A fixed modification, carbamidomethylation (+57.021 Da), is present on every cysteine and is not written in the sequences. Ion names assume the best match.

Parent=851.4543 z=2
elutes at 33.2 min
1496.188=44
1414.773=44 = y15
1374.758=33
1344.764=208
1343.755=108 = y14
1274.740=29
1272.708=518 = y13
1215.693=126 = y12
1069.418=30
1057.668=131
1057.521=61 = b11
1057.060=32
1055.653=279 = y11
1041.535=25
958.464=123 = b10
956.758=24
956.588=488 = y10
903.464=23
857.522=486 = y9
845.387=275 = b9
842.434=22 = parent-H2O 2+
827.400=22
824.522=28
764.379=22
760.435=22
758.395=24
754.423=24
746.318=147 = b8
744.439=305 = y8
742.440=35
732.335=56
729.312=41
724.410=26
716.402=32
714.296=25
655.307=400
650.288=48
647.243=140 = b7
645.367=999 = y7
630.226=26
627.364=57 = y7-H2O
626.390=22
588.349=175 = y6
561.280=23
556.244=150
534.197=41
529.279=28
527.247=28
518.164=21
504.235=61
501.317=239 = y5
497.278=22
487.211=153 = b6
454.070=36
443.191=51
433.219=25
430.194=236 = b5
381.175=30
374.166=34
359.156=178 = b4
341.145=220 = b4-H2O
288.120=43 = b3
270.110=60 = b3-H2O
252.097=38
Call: [Acetyl]-ASSAAGCVVIVGSGVIGR (near certain, 99%)
Monoisotopic mass: 1700.8880 Da | Error: +3.6 ppm | Backbone bonds with an ion: 11 of 17 | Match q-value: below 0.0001 | Protein match: Lambda-crystallin homolog (CRYL1, Q9Y2S2) | Protein positions: 2-19 | Organism: Homo sapiens | Precursor neutral mass: 1700.894 Da

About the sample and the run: Sample from Homo sapiens. For digestion, trypsin was used. Instrument: maXis.